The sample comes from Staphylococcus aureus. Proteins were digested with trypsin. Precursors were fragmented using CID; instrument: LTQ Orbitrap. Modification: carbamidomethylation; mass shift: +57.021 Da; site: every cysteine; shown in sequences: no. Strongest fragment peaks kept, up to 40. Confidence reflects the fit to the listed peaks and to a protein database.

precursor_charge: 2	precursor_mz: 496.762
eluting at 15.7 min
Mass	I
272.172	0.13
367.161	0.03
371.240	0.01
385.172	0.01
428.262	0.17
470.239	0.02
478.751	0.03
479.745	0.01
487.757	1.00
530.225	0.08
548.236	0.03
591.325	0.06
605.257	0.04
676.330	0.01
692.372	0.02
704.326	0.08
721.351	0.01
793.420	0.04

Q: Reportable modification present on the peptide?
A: Negative.

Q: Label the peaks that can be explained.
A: 487.76 = precursor-18^2+ | 428.26 = y4 | 272.17 = y2 | 704.33 = b7-17 | 591.33 = y5 | 793.42 = y7 | 605.26 = b6-17 | 548.24 = b5-17 | 692.37 = y6 | 371.24 = y3 | 385.17 = b4-17 | 721.35 = b7

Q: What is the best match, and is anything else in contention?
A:
  QATTYGVPR: secure, 99%

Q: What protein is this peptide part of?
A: Elongation factor G (fusA, P68790), residues 122 to 130; number of other genes with the same peptide: 1.

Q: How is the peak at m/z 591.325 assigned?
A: m/z 591.325 = y5; the last 5 residues (YGVPR), charge 1+.

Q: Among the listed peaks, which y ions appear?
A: y2, y3, y4, y5, y6 and y7.